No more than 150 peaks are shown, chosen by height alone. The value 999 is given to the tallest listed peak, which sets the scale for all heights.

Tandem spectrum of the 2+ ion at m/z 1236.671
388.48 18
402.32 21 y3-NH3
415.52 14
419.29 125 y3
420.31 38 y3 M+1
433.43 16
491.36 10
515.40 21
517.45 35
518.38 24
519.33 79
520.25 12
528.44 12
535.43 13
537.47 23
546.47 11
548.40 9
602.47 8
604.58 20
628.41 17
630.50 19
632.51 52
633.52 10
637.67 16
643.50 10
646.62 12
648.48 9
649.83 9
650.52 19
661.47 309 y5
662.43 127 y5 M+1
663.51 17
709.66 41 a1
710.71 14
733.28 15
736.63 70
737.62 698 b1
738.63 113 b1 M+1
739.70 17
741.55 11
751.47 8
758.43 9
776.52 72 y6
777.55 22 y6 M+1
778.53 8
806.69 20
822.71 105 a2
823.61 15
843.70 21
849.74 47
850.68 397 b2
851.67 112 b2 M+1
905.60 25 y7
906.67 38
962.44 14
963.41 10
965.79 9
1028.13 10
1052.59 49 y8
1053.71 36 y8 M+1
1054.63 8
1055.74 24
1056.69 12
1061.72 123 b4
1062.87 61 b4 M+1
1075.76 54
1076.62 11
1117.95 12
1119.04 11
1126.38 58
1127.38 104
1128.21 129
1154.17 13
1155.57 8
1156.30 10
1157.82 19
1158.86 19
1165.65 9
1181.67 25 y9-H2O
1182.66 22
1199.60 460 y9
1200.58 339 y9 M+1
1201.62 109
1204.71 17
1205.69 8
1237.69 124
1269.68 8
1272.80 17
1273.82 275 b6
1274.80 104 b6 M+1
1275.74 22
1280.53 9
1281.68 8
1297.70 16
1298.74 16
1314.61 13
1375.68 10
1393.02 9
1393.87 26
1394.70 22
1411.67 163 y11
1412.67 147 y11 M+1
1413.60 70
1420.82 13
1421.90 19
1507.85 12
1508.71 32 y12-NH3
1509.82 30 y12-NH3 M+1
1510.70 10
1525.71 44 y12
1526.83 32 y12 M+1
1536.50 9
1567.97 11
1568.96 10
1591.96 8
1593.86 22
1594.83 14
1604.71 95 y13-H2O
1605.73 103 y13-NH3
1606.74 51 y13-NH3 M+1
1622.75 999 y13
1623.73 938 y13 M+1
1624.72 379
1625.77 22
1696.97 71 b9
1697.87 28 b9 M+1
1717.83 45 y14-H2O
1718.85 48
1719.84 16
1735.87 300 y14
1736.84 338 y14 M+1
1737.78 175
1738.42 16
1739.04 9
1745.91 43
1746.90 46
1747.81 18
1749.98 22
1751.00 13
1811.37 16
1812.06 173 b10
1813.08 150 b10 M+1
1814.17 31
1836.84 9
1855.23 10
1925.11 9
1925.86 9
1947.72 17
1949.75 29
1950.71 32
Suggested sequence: [iTRAQ8plex]-K[iTRAQ8plex]IPNPDFFEDLEPFR [99%]
Matched intensity: 71%
Backbone bonds with an ion: 10 of 14
Observed mass: 2471.327 Da
Order not fixed by the main ion series: P5-D6, L11-E12, P13-R15

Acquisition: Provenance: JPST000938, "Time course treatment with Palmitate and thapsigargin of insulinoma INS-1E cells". The sample under study is from Rattus rattus. Sample conditions: material: INS-1E insulinoma cells; strain: INS-1E. Digest: trypsin. Precursors were fragmented using CID; instrument: LTQ Orbitrap Velos. Fragment masses are of low resolution, good to about 0.5 m/z.